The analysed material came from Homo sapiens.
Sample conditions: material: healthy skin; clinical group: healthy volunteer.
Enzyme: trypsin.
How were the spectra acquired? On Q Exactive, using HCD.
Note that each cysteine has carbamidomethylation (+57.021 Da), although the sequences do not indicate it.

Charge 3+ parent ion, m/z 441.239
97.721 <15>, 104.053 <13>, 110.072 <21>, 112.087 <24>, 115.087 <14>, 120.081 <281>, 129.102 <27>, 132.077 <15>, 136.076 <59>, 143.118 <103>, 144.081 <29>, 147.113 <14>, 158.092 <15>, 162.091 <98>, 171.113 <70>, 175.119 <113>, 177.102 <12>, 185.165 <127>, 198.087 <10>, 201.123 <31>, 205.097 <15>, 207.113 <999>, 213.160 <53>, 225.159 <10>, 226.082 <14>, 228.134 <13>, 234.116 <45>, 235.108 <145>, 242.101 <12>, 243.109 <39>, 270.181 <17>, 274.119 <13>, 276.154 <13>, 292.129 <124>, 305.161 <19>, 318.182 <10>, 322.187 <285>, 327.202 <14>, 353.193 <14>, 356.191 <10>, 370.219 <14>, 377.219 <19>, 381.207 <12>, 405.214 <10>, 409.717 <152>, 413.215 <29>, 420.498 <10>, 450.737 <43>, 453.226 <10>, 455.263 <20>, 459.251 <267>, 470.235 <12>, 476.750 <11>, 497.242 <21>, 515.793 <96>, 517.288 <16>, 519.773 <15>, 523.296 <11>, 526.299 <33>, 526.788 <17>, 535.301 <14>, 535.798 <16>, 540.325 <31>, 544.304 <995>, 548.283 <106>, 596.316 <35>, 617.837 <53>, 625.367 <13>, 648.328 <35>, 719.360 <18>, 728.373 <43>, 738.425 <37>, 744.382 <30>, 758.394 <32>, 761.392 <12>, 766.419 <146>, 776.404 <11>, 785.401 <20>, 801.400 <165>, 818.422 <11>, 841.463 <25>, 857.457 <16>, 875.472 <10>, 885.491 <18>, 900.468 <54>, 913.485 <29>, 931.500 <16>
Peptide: SFGLVGGRPEFR, 99%
Mods: none
Monoisotopic mass: 1320.6939 Da
Backbone bonds with an ion: 9 of 11
From protein: Basement membrane-specific heparan sulfate proteoglycan core protein (HSPG2, P98160)
Protein positions: 3725-3736
Taxon: Homo sapiens
Measured neutral mass: 1320.695 Da
Specificity: one end was not made by the enzyme
Residues the ladder does not order: G7-R8, P9-E10
Fragment ions:
m/z 207.113: a2
m/z 544.304: y10²⁺
m/z 322.187: y2
m/z 120.081: immonium F
m/z 459.251: y8²⁺
m/z 801.400: y7-NH3
m/z 409.717: y7²⁺
m/z 235.108: b2
m/z 185.165: int LV-CO
m/z 292.129: b3
m/z 175.119: y1
m/z 548.283: y4
m/z 143.118: int GL-CO
m/z 515.793: y9²⁺
m/z 171.113: int GL
m/z 900.468: y8-NH3
m/z 617.837: y11²⁺
m/z 213.160: int LV
m/z 450.737: y8-NH3²⁺
m/z 744.382: y6-NH3
m/z 112.087: immonium R-NH3
m/z 377.219: a4
m/z 305.161: y2-NH3
m/z 270.181: int GLV
m/z 535.798: y10-H2O²⁺ iso1
m/z 205.097: int FG
m/z 158.092: y1-NH3
m/z 370.219: int VGGR
m/z 535.301: y10-H2O²⁺
m/z 327.202: int GLVG
m/z 274.119: b3-H2O
m/z 381.207: y6²⁺
m/z 177.102: int FG-CO
m/z 818.422: y7
m/z 405.214: b4
m/z 318.182: int FGL